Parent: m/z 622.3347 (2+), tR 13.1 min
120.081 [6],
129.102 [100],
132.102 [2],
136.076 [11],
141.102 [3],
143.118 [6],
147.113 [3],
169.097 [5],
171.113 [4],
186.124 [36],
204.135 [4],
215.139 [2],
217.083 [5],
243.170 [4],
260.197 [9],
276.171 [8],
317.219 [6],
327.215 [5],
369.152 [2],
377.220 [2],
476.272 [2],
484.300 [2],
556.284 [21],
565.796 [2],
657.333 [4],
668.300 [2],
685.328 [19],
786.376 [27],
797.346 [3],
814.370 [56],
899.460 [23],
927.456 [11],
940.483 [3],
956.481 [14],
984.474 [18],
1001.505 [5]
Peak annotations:
y_1: 132.10
a_2: 143.12
b_2: 171.11
internal GK: 186.12
y_2-NH3: 243.17
y_2: 260.20
y_3: 317.22
b_3: 327.22
b_5: 556.28
a_6: 657.33
b_6-NH3: 668.30
b_6: 685.33
a_7: 786.38
b_7-NH3: 797.35
b_7: 814.37
a_8: 899.46
b_8: 927.46
a_9: 956.48
b_9: 984.47
Possible sequences:
1. AVRNDEELGKL	very high
Cleavages seen: 8 of 10 | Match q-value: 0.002 | Order taken from the database: A1-V2, N4-D5

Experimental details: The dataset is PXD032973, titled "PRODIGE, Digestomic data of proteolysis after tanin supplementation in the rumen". The sample was prepared from Medicago x varia. Peptides from in vitro digestion extracted as in published meat-digestion protocol; identification by high-resolution LC-MS/MS (LTQ Orbitrap Velos, Q Exactive HF), label-free quantitation of peptidomic and proteomic data. Digestion enzyme: none used.